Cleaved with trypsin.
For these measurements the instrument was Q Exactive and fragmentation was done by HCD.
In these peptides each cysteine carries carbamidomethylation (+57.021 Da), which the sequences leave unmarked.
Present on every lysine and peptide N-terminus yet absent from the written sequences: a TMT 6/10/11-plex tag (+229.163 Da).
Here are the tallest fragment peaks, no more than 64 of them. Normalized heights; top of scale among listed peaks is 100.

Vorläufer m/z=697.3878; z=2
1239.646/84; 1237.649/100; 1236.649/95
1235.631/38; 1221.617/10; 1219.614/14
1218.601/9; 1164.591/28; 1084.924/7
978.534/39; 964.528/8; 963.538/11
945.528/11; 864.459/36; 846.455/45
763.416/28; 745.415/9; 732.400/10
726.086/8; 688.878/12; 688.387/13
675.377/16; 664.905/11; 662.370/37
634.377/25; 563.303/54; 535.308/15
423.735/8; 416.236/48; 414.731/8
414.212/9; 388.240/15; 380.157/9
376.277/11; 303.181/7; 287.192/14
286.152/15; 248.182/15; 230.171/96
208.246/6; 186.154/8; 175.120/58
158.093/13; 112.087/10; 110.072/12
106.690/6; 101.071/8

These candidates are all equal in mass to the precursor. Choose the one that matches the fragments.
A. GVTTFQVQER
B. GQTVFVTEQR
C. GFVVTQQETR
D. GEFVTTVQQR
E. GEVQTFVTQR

D

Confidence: 0.99
Fragment ions:
101.07  immonium Q
112.09  immonium R-NH3
158.09  y1-NH3+
175.12  y1+
230.17  intact tag
286.15  y2-NH3+
287.19  b1+
303.18  y2+
388.24  a2+
414.21  y3-NH3+
416.24  b2+
535.31  a3+
563.30  b3+
634.38  a4+
662.37  b4+
688.39  precursor-H2O++
688.88  precursor-NH3++
732.40  y6+
745.42  b5-H2O+
763.42  b5+
846.46  b6-H2O+
864.46  b6+
945.53  b7-H2O+
963.54  b7+
978.53  y8+